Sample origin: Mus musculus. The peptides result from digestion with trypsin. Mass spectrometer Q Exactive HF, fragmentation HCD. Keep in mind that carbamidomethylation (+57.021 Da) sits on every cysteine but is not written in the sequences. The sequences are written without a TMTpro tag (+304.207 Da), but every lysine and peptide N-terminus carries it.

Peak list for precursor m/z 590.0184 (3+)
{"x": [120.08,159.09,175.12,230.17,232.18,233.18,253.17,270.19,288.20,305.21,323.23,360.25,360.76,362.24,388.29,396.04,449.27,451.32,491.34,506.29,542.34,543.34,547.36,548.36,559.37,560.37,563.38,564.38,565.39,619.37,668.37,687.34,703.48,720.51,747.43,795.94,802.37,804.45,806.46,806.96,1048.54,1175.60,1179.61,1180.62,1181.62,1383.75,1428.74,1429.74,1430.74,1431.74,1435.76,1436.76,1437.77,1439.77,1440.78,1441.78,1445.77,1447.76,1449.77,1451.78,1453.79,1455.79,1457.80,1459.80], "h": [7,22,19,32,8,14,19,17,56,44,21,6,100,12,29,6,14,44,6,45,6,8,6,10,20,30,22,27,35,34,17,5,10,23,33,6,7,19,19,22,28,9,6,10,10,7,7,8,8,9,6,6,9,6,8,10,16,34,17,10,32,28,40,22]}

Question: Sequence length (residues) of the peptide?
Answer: A total of 10 residues.

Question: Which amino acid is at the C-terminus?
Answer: Lysine (K)

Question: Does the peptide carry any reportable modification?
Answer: Modifications to report: none.

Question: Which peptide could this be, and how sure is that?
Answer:
- GSGIQWDLRK [99%]

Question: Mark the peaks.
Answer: [(360.76, "y3^2"), (506.29, "b3"), (451.32, "y1"), (305.21, "cleaved tag"), (619.37, "b4"), (747.43, "b5"), (1048.54, "b7"), (720.51, "y3"), (159.09, "imm. W"), (449.27, "b2"), (362.24, "b1"), (703.48, "y3-NH3")]

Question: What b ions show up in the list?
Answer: b1, b2, b3, b4, b5 and b7.

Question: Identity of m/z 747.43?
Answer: m/z 747.43 represents b5, namely the first 5 residues (GSGIQ), charge 1+.

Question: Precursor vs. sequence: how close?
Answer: The error is +2.6 ppm, given a calculated m/z of 590.0169.